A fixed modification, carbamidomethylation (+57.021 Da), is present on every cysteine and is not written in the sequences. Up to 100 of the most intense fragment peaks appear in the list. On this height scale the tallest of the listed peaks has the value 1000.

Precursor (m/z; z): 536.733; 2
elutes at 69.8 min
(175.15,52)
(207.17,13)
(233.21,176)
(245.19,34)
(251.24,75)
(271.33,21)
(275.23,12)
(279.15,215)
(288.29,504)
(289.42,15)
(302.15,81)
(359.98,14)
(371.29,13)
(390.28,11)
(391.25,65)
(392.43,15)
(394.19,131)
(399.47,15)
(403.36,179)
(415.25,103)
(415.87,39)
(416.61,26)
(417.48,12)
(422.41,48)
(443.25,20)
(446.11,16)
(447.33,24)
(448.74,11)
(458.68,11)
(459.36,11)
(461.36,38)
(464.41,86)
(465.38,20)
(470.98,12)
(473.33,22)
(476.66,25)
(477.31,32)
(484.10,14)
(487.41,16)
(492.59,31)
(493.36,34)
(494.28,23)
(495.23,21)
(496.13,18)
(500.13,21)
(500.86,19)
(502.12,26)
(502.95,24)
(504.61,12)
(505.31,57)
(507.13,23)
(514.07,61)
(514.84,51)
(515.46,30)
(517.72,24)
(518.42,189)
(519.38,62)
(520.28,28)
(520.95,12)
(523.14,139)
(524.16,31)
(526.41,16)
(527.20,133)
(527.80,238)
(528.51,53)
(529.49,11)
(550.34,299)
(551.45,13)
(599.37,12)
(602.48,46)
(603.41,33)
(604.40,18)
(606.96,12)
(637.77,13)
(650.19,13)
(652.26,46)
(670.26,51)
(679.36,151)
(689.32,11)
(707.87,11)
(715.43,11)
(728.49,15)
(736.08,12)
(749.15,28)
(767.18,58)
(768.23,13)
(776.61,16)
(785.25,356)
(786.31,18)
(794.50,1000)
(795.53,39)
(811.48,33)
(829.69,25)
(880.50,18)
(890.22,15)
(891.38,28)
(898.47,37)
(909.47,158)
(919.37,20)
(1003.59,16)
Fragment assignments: {"175.15": "y1 +R", "288.29": "y2 +I", "403.36": "y3 +D", "550.34": "y4 +F", "679.36": "y5 +E", "794.50": "y6 +D", "909.47": "y7 +D", "279.15": "b2 +YD", "394.19": "b3 +D", "523.14": "b4 +E", "670.26": "b5 +F", "785.25": "b6 +D", "898.47": "b7 +I", "891.38": "y7-H2O", "652.26": "b5-H2O", "251.24": "a2", "527.80": "precursor-H2O^2", "524.16": "b4 13C", "551.45": "y4 13C", "786.31": "b6 13C", "795.53": "y6 13C"}
Best match: YDDEFDIR 99%
Formula: C47H65N11O18
Cleavages seen: 7 of 7
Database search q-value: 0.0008
Protein: AP-3 complex subunit beta (APL6, P46682)
Position in protein: 601-608
Species: Saccharomyces cerevisiae

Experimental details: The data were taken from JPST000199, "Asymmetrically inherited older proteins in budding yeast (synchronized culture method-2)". Species of origin: Saccharomyces cerevisiae. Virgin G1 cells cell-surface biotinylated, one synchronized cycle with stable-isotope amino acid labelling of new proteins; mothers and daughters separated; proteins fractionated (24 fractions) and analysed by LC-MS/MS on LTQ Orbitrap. Protein digestion was performed with trypsin. Spectra from LTQ Orbitrap. MS2 resolution: low (0.5 m/z tolerance).